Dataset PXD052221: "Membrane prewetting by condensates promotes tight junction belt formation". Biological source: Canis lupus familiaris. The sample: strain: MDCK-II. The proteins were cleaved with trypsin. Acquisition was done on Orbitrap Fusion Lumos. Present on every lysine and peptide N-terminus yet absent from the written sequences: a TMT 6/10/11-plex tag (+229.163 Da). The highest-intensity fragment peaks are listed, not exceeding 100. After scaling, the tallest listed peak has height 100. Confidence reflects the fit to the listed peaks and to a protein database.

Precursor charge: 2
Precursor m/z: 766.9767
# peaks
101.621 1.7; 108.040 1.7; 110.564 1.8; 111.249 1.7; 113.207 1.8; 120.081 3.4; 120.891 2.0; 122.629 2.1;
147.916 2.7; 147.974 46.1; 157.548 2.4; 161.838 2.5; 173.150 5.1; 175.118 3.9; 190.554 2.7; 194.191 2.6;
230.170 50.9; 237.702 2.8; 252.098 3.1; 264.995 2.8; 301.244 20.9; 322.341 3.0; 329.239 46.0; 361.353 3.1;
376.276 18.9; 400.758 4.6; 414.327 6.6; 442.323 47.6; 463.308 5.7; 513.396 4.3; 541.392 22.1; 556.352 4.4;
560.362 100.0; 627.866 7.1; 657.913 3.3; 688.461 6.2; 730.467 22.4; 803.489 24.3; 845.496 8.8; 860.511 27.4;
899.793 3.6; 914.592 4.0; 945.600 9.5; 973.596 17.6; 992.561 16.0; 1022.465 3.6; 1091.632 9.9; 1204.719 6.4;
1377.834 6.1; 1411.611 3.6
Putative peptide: VIVFDGIPSK
Reliability: 99%
Runners-up: none
Elemental formula: C67[13C]8H123N13[15N]2O18; Calculated mass: 1531.9380 Da; Precursor mass error: +0.6 ppm; Order taken from the database: none
Peak identities:
120.081,immonium F
230.170,tag ion
301.244,a1
329.239,b1
376.276,y1
414.327,a2
442.323,b2
463.308,y2
513.396,a3
541.392,b3
560.362,y3
688.461,b4
730.467,y5
803.489,b5
845.496,y6
860.511,b6
945.600,a7
973.596,b7
992.561,y7
1091.632,y8
1204.719,y9